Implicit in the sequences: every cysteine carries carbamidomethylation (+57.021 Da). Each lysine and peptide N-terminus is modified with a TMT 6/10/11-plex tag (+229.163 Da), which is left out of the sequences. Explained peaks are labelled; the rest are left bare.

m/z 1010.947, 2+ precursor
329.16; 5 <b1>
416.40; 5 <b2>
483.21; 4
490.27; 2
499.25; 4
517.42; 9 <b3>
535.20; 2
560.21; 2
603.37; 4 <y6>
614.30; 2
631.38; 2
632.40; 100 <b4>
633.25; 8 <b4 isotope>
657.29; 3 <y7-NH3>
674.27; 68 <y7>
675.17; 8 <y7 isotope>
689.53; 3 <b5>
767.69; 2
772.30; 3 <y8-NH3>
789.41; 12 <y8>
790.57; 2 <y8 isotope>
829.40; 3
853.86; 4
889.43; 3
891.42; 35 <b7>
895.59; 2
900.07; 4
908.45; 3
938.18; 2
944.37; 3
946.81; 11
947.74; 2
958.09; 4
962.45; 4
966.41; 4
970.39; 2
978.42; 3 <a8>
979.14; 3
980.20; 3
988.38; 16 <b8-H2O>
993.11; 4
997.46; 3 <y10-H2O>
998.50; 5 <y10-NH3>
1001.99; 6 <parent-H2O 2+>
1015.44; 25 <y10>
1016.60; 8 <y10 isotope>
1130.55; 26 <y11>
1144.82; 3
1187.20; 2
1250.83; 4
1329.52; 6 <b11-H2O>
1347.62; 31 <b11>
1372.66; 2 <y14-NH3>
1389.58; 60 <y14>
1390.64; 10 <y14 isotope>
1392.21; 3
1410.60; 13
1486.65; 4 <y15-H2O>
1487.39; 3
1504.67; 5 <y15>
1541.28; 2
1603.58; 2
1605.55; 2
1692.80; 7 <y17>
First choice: VSTN(+0.98)GSDDPEDAGAGENR, very strong, 98%
PTMs: deamidation on N4
Bonds covered: 10 of 17
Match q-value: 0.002
From protein: E3 ubiquitin-protein ligase Itchy homolog (ITCH, Q96J02)
Location: 216-233
Observed mass: 2019.879 Da
Order not shown by the fragments: S6-D7, P9-E10, G13-R18

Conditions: The sample was taken from Homo sapiens. The sample: fraction: 2. Digested with trypsin. The fragmentation method was CID, and the measurements were made on Orbitrap Fusion Lumos. Expect fragment mass errors of up to 0.5 m/z.